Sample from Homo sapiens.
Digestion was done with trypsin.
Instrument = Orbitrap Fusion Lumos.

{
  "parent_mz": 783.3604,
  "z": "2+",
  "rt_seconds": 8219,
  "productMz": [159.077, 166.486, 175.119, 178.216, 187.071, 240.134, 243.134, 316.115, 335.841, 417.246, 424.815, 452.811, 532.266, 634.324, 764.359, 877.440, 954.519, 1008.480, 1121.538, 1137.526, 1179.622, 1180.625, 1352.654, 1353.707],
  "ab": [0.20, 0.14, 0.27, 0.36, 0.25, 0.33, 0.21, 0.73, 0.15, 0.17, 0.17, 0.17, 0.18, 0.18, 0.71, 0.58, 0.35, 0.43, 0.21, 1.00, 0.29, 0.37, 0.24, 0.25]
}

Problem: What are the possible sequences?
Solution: ADEIEMIMTDLER, 0.99

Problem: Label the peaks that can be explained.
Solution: 175.119 y(1), 417.246 y(3), 532.266 y(4), 764.359 y(6), 877.440 y(7), 1008.480 y(8), 1137.526 y(9), 187.071 b(2), 316.115 b(3), 159.077 a(2), 243.134 int. EI

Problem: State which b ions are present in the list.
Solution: b2 and b3.

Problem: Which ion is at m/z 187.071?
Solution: m/z 187.071, ion b(2), the first 2 residues (AD), charge 1+.

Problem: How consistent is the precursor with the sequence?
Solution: The mass error is -3.2 ppm, as the calculated m/z is 783.3629.